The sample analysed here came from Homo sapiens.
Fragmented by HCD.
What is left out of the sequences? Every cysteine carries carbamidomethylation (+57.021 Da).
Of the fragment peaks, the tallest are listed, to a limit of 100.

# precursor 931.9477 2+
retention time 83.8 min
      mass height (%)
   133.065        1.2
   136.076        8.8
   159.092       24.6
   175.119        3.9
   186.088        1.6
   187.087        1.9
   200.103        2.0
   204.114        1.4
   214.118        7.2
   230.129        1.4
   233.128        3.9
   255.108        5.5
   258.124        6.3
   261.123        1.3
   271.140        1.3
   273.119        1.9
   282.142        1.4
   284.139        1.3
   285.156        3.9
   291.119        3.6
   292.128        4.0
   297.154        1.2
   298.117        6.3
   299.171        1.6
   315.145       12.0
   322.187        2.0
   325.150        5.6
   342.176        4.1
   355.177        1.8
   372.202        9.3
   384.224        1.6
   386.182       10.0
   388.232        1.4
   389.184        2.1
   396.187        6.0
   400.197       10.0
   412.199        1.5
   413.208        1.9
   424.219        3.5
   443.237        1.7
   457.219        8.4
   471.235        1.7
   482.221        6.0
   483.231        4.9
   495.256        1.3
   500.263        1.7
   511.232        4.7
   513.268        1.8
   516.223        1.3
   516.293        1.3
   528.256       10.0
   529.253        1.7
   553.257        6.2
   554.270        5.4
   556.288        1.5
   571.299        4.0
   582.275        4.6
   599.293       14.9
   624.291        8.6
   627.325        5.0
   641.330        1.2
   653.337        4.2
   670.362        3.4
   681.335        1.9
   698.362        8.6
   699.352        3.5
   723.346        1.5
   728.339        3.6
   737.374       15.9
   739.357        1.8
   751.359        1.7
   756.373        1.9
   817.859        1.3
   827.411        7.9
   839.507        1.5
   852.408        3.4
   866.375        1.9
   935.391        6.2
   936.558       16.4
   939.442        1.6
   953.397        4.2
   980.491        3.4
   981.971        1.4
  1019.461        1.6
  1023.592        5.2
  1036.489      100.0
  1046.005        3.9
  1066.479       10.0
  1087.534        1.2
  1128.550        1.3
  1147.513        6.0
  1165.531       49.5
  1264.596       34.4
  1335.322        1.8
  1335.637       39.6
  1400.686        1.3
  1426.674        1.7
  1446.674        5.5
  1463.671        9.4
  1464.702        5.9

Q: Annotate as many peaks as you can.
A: 175.119 is y1 +R, 322.187 is y2 +F, 482.221 is y3 +C, 553.257 is y4 +A, 624.291 is y5 +A, 737.374 is y6 +I, 852.408 is y7 +D, 939.442 is y8 +S, 1036.489 is y9 +P, 1165.531 is y10 +E, 1264.596 is y11 +V, 1335.637 is y12 +A, 214.118 is b3 +AAA, 400.197 is b4 +W, 528.256 is b5 +Q, 599.293 is b6 +A, 698.362 is b7 +V, 827.411 is b8 +E, 1019.461 is y9-NH3, 1147.513 is y10-H2O, 1446.674 is y13-NH3, 723.346 is y13-H2O 2+, 511.232 is b5-NH3, 582.275 is b6-NH3, 681.335 is b7-NH3, 372.202 is a4, 500.263 is a5, 571.299 is a6, 670.362 is a7, 200.103 is int(QA), 230.129 is int(AW-CO), 258.124 is int(AW), 299.171 is int(QAV), 315.145 is int(WQ), 386.182 is int(AWQ), 457.219 is int(AAWQ), 159.092 is imm W

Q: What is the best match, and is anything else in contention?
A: AAAWQAVEPSDIAACFR
Posterior probability: 99%
Close rivals: nothing close

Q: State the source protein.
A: Major centromere autoantigen B (CENPB, P07199), residues 369 to 385.

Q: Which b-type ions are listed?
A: b3, b4, b5, b6, b7 and b8.

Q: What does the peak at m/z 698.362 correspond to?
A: The peak at m/z 698.362 belongs to b7, i.e. the first 7 residues (AAAWQAV), charge 1+.

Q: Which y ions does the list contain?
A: y1, y2, y3, y4, y5, y6, y7, y8, y9, y10, y11 and y12.